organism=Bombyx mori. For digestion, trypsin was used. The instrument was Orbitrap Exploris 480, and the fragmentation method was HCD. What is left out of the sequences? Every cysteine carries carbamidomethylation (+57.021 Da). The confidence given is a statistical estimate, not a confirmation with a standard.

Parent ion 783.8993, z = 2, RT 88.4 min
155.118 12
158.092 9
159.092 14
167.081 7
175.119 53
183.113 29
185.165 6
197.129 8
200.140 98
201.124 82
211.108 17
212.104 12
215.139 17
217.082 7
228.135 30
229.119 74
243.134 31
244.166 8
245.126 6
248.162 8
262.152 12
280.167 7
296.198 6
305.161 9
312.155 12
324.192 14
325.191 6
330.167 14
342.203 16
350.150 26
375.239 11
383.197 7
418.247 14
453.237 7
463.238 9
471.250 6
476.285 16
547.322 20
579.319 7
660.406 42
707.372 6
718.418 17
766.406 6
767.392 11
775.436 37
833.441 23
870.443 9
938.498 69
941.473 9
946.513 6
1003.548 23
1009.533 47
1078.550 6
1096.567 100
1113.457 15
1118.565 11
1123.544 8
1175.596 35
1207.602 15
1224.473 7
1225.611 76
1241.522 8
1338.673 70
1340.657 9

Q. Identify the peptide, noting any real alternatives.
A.
1) EVIESAYDLATISR, 90%

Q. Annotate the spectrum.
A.
y10 1096.567
a2 201.124
y11 1225.611
b2 229.119
y8 938.498
y1 175.119
y9 1009.533
y6 660.406
y7 775.436
internal IE 243.134
y5 547.322
b2-H2O 211.108
internal TI 215.139
y4 476.285
b3 342.203
y11-H2O 1207.602
internal IES 330.167
b3-H2O 324.192
y2 262.152
internal IES-H2O 312.155
y3 375.239
y1-NH3 158.092
internal TI-H2O 197.129
internal ES 217.082
b4-H2O 453.237
y10-H2O 1078.550
b4 471.250
y2-NH3 245.126

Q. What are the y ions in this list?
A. y1, y2, y3, y4, y5, y6, y7, y8, y9, y10 and y11.

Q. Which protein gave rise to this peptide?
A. Chitinase-related protein 1 (BmChiR1, Q9BLI6), residues 804 to 817.

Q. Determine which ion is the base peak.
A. m/z 1096.567 = y10; the last 10 residues (SAYDLATISR), charge 1+.